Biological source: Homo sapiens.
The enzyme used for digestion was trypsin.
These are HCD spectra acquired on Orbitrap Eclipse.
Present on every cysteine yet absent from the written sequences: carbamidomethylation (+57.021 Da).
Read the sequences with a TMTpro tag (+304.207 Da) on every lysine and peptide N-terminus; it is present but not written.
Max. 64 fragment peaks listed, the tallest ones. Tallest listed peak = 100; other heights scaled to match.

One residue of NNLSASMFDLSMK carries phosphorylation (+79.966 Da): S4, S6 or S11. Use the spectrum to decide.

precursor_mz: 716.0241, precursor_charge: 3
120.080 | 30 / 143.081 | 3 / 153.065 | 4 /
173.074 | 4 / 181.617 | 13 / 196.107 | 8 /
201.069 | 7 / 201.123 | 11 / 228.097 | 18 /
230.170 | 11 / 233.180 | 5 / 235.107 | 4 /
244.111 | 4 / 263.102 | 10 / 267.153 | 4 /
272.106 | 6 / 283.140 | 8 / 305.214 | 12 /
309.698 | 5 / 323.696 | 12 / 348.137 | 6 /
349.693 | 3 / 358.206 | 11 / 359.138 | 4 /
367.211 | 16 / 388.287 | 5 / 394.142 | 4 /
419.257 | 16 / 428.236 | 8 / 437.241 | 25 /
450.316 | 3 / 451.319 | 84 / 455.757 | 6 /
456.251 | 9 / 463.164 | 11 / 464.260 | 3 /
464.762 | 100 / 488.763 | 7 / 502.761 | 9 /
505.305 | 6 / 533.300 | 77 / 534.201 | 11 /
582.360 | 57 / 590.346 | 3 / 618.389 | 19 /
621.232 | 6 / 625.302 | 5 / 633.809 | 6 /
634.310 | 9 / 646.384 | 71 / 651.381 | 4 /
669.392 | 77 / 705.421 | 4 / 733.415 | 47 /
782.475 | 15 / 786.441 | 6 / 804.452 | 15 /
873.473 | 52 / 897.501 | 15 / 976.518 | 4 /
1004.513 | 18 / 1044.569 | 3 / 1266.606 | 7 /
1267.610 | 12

Looking at b4 at 733.415 and b5 at 804.452, the match is with S6, not with S4. A modification at S6 accounts for y3 at 669.392, y4 at 782.475 and y5 at 897.501, whereas one at S11 does not. The modification is assigned to S6: NNLSAS(+79.97)MFDLSMK.

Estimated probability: 0.99
Identified fragments: 120.08 is imm(F); 201.12 is int(LS); 235.11 is int(FD-CO); 263.10 is int(FD); 305.21 is cleaved tag; 394.14 is int(MFD); 419.26 is b1; 451.32 is y1; 505.31 is a2; 533.30 is b2; 582.36 is y2; 618.39 is a3; 646.38 is b3; 651.38 is y3-H2O; 669.39 is y3; 705.42 is a4; 733.42 is b4; 782.48 is y4; 786.44 is b5-H2O; 804.45 is b5; 873.47 is b6-H3PO4; 897.50 is y5; 1004.51 is b7-H3PO4; 1044.57 is y6; 1266.61 is b9-H3PO4